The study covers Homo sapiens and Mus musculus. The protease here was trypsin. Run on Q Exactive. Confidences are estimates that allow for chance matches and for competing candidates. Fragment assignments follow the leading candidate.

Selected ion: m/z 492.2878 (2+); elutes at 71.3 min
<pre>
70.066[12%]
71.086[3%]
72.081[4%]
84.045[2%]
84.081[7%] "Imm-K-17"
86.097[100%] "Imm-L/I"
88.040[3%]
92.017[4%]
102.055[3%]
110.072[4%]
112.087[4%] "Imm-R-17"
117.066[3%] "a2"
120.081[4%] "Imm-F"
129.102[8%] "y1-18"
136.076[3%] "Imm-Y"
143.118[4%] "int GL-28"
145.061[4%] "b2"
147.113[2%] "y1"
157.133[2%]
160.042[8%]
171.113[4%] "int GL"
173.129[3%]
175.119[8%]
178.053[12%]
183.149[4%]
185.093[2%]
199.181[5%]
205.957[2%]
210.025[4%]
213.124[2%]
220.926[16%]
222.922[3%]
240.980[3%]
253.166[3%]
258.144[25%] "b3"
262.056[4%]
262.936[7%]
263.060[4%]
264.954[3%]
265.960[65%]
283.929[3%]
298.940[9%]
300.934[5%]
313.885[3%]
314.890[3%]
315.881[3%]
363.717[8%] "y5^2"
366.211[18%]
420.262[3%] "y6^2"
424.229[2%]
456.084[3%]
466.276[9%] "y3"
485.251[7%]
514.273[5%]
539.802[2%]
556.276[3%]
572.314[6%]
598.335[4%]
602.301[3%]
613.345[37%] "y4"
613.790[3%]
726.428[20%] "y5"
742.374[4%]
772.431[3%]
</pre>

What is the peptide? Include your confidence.
SGLIFYRK 99%

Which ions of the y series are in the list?
y1, y3, y4, y5 and y6.